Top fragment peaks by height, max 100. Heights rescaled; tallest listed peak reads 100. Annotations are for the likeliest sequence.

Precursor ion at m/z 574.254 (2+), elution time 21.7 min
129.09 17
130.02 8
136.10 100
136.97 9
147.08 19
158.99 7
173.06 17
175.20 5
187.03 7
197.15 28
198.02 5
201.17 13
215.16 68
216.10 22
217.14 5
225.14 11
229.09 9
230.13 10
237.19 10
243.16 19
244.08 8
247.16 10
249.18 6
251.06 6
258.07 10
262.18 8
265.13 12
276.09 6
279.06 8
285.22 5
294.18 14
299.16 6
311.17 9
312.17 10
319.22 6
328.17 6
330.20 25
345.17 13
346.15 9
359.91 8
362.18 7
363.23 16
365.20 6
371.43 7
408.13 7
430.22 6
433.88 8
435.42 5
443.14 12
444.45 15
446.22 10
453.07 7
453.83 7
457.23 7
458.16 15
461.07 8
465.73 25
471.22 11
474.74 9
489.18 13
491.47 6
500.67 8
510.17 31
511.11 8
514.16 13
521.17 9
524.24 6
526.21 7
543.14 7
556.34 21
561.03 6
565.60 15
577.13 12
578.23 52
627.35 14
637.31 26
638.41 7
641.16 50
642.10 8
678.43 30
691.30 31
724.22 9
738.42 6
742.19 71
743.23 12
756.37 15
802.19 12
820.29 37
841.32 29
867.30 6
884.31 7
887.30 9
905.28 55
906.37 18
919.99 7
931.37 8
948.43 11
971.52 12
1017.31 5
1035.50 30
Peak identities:
136.10: Y immonium
742.19: y6+
215.16: a2+
905.28: y7+
641.16: y5+
510.17: y4+
243.16: b2+
147.08: y1+
906.37: y7+ isotope
129.09: y1-H2O+
363.23: y3+
489.18: b4-H2O+
345.17: y3-H2O+
743.23: y6+ isotope
225.14: b2-H2O+
887.30: y7-H2O+
724.22: y6-H2O+
511.11: y4+ isotope
642.10: y5+ isotope
262.18: y2+
Top hit: ELYTMM[Oxidation]TDK (highly likely, 95%)
PTMs: oxidation on M6 | Theoretical neutral mass: 1146.4937 Da | Intensity explained: 37% | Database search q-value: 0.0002 | Protein: Ubiquitin carboxyl-terminal hydrolase 8 (USP8, P40818) | Position in protein: 187-195 | Precursor neutral mass: 1146.493 Da | Stretches of unproven order: E1-L2

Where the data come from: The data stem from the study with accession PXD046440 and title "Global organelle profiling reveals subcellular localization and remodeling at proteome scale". Species in the dataset: Homo sapiens and Human coronavirus OC43. Sample details: strain: HEK293; material: cells. Cleavage enzyme: trypsin. The mass spectrometer used was Orbitrap Fusion Lumos, with HCD as the fragmentation method. Fragment m/z values are accurate only to about 0.5.